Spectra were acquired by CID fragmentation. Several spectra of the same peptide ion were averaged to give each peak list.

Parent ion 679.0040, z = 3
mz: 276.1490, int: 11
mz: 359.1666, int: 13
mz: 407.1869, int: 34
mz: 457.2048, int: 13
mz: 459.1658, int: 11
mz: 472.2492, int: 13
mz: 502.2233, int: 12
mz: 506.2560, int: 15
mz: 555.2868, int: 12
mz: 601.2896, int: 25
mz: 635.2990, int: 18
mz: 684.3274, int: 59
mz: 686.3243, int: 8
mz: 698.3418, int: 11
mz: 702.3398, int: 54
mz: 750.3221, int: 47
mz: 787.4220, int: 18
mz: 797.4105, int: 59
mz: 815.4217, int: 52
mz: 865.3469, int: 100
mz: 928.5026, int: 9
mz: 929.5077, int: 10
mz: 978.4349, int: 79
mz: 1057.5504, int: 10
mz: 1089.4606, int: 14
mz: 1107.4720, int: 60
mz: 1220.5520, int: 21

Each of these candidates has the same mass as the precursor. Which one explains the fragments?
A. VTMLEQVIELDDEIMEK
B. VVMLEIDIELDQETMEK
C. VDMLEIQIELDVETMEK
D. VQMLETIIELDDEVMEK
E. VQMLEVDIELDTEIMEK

D, which is VQMLETIIELDDEVMEK.

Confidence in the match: firm, 99%
Peaks accounted for: y2 at 276.1490; y3 at 407.1869; y4 at 506.2560; y5 at 635.2990; y6 at 750.3221; y7 at 865.3469; y8 at 978.4349; y9 at 1107.4720; y10 at 1220.5520; b3 at 359.1666; b4 at 472.2492; b5 at 601.2896; b6 at 702.3398; b7 at 815.4217; b8 at 928.5026; b9 at 1057.5504; y9-H2O at 1089.4606; b6-H2O at 684.3274; b7-H2O at 797.4105; a7 at 787.4220; int(DDEV) at 459.1658; int(QMLE) at 502.2233; b8+i at 929.5077